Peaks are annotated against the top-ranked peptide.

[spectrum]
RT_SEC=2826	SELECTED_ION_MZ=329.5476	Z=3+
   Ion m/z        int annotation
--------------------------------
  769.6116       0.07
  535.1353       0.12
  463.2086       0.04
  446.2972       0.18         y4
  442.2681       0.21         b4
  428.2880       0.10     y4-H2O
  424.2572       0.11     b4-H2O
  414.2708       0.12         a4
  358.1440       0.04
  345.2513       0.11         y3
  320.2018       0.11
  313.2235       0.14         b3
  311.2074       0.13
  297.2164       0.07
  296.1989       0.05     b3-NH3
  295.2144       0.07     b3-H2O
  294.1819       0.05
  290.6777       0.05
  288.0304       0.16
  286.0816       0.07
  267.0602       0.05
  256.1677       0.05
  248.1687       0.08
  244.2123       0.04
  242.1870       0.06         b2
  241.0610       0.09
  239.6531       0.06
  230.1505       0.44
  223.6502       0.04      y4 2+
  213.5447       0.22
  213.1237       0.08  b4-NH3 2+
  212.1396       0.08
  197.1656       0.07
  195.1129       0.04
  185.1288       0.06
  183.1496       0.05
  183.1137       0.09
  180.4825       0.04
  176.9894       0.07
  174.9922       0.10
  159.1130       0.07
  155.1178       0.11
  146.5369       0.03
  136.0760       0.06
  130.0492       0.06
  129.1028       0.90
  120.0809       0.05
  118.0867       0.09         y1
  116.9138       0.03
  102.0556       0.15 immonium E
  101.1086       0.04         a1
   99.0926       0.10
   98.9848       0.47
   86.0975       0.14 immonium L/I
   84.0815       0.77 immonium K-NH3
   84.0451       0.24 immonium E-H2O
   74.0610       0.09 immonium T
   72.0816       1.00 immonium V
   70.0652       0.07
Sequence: KLAEVTKVV
Probability: 99%
Competing matches: nothing close
Modifications: none; Chemical formula: C45H83N11O13; Theoretical neutral mass: 985.6172 Da; Precursor mass error: +3.8 ppm; Matched intensity: 46%; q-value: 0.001; Organism: Homo sapiens; Order not shown by the fragments: K1-L2, K7-V8

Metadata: Origin (species): Homo sapiens. Recorded for this sample: extract: MHC class I immunoprecipitated peptides. Digestion: none; peptides measured without protease treatment. The experiment used orbitrap as its mass spectrometer.